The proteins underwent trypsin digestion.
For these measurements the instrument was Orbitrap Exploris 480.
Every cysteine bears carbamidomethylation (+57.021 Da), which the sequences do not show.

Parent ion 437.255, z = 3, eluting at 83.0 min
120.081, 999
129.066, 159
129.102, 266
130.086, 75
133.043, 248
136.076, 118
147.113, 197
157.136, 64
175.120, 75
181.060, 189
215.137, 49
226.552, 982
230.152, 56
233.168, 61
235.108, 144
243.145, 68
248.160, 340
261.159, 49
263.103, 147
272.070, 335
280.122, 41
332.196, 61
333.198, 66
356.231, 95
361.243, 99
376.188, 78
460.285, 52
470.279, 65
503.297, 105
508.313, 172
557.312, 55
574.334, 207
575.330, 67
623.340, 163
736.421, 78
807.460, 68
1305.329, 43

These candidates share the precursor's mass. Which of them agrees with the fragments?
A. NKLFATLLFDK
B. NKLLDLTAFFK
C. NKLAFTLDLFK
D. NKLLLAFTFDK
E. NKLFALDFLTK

E. Ion matches (b and y): 7 for A, 3 for B, 5 for C, 3 for D and 11 for E.

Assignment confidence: 99%
Peak identities:
- imm(F), 120.081
- y1-18, 129.102
- y1-17, 130.086
- y1, 147.113
- LT internal, 215.137
- y2-18, 230.152
- DF-28 internal, 235.108
- b2, 243.145
- y2, 248.160
- LF internal, 261.159
- DF internal, 263.103
- LFA internal, 332.196
- b3, 356.231
- y3, 361.243
- LDF internal, 376.188
- b4, 503.297
- y4, 508.313
- b5-17, 557.312
- b5, 574.334
- y5, 623.340
- y6, 736.421
- y7, 807.460